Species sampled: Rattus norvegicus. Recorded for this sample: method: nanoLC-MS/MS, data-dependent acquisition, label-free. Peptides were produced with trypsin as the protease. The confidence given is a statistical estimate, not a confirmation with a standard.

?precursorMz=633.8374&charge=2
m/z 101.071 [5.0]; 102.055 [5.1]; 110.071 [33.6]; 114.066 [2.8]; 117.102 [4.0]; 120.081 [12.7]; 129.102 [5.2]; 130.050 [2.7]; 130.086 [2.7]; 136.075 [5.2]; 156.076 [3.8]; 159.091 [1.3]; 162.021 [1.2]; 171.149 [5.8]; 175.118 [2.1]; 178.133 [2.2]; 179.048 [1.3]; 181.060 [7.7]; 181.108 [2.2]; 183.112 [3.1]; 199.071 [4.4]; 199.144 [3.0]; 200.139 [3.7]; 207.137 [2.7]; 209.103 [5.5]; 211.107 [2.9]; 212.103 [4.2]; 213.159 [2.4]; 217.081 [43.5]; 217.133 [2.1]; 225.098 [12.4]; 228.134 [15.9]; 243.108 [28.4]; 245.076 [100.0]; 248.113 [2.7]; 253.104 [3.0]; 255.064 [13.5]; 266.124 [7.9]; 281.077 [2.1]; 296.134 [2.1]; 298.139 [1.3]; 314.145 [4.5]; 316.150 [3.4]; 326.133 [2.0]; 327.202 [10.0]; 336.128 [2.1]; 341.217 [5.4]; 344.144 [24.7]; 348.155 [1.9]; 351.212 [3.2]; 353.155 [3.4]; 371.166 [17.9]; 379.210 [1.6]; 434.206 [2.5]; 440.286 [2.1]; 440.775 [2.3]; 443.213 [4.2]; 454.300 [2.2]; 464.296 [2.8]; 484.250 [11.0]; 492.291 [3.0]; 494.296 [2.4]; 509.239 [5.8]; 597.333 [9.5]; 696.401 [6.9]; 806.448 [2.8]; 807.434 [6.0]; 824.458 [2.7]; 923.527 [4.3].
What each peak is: Q immonium 101.071 | E immonium 102.055 | H immonium 110.071 | int VV-CO 171.149 | int AH-CO 181.108 | int VV 199.144 | int VQ-CO 200.139 | int AH 209.103 | int VL 213.159 | a2 217.081 | y2-H2O 225.098 | int VQ 228.134 | y2 243.108 | b2 245.076 | int GAH 266.124 | y3-H2O 296.134 | y3 314.145 | a3 316.150 | b3-H2O 326.133 | int VVQ 327.202 | int QVL 341.217 | b3 344.144 | y4-H2O 353.155 | y4 371.166 | int LGAH 379.210 | int VQVL 440.286 | b4 443.213 | int QVLL 454.300 | y5 484.250 | y6 597.333 | y7 696.401 | y8-H2O 806.448 | y8-NH3 807.434 | y8 824.458 | y9 923.527
First choice: DEVVQVLLGAHS - 99%
PTMs: none | Elemental formula: C55H91N15O19 | Error: -1.0 ppm | Share of listed intensity explained: 77% | Backbone bonds with an ion: 9 of 11 | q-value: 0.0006 | Taxon: Rattus norvegicus